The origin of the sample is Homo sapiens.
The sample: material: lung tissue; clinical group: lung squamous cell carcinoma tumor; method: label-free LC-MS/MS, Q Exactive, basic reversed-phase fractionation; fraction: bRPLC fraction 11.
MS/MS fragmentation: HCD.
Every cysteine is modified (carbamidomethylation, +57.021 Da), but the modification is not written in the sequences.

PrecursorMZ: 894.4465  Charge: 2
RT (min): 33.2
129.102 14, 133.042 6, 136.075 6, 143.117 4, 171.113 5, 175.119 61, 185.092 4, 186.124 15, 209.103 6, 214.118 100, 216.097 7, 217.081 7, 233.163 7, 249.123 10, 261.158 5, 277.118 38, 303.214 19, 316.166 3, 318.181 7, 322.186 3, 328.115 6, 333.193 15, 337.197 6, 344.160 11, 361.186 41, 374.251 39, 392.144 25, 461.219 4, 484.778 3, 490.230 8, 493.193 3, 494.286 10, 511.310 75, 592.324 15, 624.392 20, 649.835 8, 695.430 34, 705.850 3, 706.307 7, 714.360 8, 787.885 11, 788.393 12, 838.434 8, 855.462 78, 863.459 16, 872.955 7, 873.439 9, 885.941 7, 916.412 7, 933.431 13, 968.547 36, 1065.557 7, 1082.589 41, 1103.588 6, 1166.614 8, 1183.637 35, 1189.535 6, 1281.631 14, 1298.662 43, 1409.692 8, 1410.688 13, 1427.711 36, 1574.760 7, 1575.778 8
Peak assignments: y1 = 175.119 | y2 = 303.214 | y3 = 374.251 | y4 = 511.310 | y5 = 624.392 | y6 = 695.430 | y7 = 855.462 | y8 = 968.547 | y8++ = 484.778 | y9 = 1082.589 | y10 = 1183.637 | y10++ = 592.324 | y11 = 1298.662 | y11++ = 649.835 | y12 = 1427.711 | y12++ = 714.360 | y13++ = 787.885 | b2 = 214.118 | b3 = 361.186 | b4 = 490.230 | b6 = 706.307 | b8 = 933.431 | y4-NH3 = 494.286 | y7-NH3 = 838.434 | y9-NH3 = 1065.557 | y10-NH3 = 1166.614 | y11-NH3 = 1281.631 | y12-H2O = 1409.692 | y12-NH3 = 1410.688 | y12-NH3++ = 705.850 | b8-NH3 = 916.412 | a2 = 186.124 | a3 = 333.193 | parent-NH3++ = 885.941 | int HA = 209.103 | int TN = 216.097 | int DT = 217.081 | int LF-CO = 233.163 | int FE-CO = 249.123 | int LF = 261.158 | int FE = 277.118 | int AIH = 322.186 | int HAK = 337.197 | int FED = 392.144 | int FEDT = 493.193 | immonium C(cam) = 133.042 | y13++ isotope = 788.393
Leading candidate: [Carbamyl]-GLFEDTNLCAIHAKR - 0.99
Mods: carbamylation on the N-terminus
Molecular formula: C76H122N24O24S
Calculated mass: 1786.8785 Da
Explained intensity: 89%
Bonds covered: 13 of 14
Observed mass: 1786.878 Da